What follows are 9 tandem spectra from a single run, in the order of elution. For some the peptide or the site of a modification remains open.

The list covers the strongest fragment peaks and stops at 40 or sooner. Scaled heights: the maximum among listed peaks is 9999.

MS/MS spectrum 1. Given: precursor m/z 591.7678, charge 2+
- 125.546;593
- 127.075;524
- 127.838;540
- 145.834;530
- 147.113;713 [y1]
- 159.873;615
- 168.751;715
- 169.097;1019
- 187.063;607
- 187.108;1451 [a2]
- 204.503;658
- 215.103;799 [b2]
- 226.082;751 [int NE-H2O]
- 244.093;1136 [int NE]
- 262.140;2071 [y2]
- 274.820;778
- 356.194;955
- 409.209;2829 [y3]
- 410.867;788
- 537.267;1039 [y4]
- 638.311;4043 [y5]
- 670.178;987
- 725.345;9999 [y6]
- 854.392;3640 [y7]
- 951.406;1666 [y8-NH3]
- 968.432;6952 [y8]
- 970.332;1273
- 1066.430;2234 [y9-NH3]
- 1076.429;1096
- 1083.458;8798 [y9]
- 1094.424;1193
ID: VDNESTQFDK
Conf.: almost certain

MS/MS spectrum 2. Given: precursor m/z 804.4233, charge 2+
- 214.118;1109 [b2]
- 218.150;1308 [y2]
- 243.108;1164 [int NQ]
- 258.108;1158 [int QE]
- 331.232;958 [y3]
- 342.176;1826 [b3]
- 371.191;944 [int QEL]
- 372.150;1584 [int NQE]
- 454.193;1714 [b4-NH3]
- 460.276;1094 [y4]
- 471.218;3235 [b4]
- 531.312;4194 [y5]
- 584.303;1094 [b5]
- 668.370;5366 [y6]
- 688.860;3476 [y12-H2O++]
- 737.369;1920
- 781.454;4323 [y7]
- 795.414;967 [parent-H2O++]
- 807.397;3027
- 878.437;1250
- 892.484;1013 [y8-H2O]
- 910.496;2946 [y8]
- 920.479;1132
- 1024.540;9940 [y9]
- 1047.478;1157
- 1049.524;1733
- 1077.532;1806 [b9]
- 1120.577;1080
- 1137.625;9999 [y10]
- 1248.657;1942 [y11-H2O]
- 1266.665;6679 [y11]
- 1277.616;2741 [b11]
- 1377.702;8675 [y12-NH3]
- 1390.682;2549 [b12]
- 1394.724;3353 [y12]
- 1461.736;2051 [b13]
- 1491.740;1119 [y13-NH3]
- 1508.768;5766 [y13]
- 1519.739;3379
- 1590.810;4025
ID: VNQELNELHAEIAK
Conf.: almost certain

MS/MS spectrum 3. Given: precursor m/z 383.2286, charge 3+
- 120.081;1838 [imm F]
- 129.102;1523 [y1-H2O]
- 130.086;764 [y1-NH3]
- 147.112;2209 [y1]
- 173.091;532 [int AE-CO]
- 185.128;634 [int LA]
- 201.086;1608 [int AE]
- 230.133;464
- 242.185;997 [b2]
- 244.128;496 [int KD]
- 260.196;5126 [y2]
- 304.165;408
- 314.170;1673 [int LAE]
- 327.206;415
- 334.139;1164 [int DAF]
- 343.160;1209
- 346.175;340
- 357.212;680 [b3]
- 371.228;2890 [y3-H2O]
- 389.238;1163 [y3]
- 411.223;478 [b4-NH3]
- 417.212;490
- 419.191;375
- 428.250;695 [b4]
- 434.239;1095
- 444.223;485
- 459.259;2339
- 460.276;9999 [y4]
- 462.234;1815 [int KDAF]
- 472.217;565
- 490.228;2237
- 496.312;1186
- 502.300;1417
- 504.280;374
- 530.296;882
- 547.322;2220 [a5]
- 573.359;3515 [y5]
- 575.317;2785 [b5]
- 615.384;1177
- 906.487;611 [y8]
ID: IKDAFLAELK
Conf.: almost certain

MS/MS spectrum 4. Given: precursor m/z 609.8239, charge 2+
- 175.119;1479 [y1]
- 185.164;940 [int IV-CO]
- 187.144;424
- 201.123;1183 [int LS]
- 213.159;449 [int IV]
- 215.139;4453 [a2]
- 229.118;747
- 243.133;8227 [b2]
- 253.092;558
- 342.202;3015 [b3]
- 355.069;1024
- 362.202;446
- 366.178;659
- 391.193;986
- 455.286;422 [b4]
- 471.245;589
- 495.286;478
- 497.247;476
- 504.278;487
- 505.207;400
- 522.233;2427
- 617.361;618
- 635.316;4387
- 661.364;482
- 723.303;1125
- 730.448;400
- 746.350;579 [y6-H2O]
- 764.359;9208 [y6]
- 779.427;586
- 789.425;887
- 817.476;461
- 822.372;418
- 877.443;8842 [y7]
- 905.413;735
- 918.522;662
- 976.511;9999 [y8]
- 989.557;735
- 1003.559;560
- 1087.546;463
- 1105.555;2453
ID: EIVLSEIMER
Conf.: about even
Competing matches: IEVLSEIMER, less likely; EIVLESIMER, less likely
The peaks leave doubt about the order of one residue pair.

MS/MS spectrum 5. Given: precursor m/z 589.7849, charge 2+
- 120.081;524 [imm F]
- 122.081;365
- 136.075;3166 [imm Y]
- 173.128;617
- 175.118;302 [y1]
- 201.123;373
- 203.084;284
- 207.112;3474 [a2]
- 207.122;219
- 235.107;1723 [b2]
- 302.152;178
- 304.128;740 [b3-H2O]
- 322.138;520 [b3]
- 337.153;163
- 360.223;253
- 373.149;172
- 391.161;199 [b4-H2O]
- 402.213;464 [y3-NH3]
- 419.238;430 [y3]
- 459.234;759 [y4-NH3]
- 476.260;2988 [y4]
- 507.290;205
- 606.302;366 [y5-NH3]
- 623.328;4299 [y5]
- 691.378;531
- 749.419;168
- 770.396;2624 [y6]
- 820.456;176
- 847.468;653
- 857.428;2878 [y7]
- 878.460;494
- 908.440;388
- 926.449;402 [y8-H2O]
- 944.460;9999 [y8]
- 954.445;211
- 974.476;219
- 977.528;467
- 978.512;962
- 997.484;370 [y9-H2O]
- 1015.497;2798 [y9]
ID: YASSFFGPFR
Conf.: almost certain

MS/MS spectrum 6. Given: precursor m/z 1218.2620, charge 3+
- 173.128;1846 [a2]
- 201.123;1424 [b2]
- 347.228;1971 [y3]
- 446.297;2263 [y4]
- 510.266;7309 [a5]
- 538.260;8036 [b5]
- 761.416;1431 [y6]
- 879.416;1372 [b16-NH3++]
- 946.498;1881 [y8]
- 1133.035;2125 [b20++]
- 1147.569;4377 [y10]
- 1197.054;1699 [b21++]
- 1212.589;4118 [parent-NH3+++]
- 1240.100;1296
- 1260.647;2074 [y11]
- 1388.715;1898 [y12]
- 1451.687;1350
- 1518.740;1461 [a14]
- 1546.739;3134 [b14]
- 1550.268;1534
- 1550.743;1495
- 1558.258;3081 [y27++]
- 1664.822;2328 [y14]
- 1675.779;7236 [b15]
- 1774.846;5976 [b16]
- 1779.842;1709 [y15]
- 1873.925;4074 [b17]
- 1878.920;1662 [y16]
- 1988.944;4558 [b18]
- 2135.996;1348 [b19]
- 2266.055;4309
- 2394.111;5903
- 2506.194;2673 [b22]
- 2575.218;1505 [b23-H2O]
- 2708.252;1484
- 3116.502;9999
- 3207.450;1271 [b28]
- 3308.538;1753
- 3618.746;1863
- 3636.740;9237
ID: SIEAHPNATVQFNHEVVDFEQLSNGQWEVTVK
Conf.: highly likely

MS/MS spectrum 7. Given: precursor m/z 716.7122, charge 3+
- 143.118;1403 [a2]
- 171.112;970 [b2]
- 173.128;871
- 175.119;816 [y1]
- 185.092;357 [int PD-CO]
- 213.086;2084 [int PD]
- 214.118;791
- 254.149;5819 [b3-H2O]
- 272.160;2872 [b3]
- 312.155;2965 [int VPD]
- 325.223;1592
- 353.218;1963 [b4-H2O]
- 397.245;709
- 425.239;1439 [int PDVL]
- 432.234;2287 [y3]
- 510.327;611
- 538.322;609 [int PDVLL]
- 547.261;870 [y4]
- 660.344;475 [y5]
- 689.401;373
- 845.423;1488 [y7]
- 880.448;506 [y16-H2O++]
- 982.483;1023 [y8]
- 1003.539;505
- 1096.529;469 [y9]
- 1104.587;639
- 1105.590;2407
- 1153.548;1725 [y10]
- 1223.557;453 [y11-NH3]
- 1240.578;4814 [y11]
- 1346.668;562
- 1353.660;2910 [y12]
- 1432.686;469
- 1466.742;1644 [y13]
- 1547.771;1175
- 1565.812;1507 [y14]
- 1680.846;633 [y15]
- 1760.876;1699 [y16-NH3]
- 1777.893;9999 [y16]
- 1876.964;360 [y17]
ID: GLTVPDVLLSGNHANIDAWR
Conf.: almost certain

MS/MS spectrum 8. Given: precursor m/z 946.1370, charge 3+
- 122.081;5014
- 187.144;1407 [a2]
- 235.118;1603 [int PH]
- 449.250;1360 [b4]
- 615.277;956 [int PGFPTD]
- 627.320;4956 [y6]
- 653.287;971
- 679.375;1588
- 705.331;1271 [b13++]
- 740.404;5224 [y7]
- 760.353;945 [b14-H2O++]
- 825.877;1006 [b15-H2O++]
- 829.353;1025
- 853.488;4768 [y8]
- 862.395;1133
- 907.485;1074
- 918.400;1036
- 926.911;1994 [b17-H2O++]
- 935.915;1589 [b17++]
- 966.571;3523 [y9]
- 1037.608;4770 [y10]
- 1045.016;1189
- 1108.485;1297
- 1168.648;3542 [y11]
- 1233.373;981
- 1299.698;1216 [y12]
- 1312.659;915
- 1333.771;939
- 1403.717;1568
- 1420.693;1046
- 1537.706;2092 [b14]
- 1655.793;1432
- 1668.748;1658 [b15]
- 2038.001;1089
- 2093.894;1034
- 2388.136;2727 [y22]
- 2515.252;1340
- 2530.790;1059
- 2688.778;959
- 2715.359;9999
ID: TLPHPGFPTDMQSQMMALLLTANGHK
Conf.: highly likely

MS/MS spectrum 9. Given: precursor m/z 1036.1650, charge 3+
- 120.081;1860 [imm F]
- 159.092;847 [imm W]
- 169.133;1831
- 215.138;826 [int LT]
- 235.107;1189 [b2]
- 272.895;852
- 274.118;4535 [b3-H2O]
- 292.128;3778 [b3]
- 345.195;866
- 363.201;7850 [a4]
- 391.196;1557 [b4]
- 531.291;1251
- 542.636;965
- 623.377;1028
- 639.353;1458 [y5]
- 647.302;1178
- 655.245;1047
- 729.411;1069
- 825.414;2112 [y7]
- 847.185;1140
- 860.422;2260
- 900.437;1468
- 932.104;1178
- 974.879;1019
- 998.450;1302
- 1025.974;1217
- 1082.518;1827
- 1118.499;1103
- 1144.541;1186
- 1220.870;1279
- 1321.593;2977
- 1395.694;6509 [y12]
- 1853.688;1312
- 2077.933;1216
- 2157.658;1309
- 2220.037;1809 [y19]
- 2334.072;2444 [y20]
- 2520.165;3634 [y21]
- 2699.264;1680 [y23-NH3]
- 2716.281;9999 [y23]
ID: FSGVPVWNGLTDDWHPTQMLADFMTIK
Conf.: highly likely

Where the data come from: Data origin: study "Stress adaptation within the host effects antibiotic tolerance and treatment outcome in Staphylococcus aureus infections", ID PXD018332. The origin of the sample is Staphylococcus aureus. The study asks how host-mediated stress (acidic pH, neutrophils, murine abscesses) and antibiotic treatment promote antibiotic-tolerant persisters in Staphylococcus aureus. Proteomics of insoluble protein fractions was used to link protein aggregation with dormancy and regrowth. Conditions of this sample: extract: insoluble protein fraction, trypsin digest. Cleavage enzyme: trypsin. Analysis was carried out on Q Exactive.